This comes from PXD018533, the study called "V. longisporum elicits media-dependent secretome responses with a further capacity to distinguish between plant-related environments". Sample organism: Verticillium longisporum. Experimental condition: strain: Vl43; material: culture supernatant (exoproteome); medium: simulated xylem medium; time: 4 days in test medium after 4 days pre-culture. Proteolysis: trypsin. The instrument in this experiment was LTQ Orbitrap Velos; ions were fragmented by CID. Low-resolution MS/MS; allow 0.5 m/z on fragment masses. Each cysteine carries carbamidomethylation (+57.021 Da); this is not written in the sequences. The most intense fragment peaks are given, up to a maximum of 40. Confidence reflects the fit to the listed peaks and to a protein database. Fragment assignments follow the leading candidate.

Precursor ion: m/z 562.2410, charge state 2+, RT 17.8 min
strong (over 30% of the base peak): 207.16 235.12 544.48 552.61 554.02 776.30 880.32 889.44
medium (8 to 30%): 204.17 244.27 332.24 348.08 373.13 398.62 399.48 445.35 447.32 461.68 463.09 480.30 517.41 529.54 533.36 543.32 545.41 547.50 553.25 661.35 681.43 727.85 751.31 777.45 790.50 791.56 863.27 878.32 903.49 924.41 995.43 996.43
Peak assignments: 207.16 is a2, 235.12 is b2, 244.27 is y2, 348.08 is b3, 373.13 is y3, 445.35 is y7²⁺ or b4-H2O, 463.09 is b4, 533.36 is y4, 553.25 is precursor-H2O²⁺, 661.35 is y5, 751.31 is b6, 776.30 is y6, 777.45 is y6 iso1, 863.27 is b7-NH3, 880.32 is b7, 889.44 is y7
Peptide: M[Dioxidation]ALDQCEPK (strong)
Theoretical neutral mass: 1122.4685 Da; Precursor error: -1.0 ppm; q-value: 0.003; Stretches of unproven order: M1-A2, P8-K9